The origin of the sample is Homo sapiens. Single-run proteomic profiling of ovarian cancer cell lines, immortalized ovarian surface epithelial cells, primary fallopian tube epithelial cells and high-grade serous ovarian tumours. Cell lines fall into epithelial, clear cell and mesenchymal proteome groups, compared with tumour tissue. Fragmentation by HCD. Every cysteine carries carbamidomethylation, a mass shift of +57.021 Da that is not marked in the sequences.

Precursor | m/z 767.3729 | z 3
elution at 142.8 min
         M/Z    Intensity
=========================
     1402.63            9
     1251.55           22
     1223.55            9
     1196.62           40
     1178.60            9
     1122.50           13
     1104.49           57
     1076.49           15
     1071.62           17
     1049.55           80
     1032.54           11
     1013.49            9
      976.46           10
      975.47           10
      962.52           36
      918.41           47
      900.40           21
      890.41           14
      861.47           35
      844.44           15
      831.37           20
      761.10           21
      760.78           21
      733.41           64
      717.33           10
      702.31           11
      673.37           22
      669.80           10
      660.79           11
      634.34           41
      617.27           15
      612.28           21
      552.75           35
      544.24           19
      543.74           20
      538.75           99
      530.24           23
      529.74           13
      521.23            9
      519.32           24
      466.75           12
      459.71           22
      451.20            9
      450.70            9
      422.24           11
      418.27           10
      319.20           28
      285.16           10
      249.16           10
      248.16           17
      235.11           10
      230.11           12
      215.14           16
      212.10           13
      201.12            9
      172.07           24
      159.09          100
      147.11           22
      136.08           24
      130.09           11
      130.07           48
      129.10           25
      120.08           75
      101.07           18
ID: PNYRGENSWFSTQVDTVATK
Chance of being right: 99%
PTMs: none; Elemental formula: C101H150N28O34; Calculated mass: 2299.0869 Da; Precursor error: +4.3 ppm; Explained intensity: 71%; Cleavages seen: 15 of 19; Protein: Amino acid transporter heavy chain SLC3A2 (SLC3A2, P08195); Taxon: Homo sapiens; Order taken from the database: P1-N2, Y3-E6
Peak assignments:
mz,ion
147.11,y1
248.16,y2
319.20,y3
418.27,y4
519.32,y5
634.34,y6
733.41,y7
861.47,y8
962.52,y9
1049.55,y10
1196.62,y11
212.10,b2
717.33,b6
831.37,b7
918.41,b8
459.71,b8(2+)
1104.49,b9
552.75,b9(2+)
1251.55,b10
669.80,b11(2+)
129.10,y1-H2O
130.09,y1-NH3
201.12,y4-NH3(2+)
844.44,y8-NH3
422.24,y8-H2O(2+)
1178.60,y11-H2O
900.40,b8-H2O
450.70,b8-H2O(2+)
451.20,b8-NH3(2+)
543.74,b9-H2O(2+)
544.24,b9-NH3(2+)
617.27,b10-H2O(2+)
660.79,b11-H2O(2+)
890.41,a8
1076.49,a9
1223.55,a10
230.11,int. TQ
235.11,int. FS
101.07,immonium Q
120.08,immonium F
136.08,immonium Y
159.09,immonium W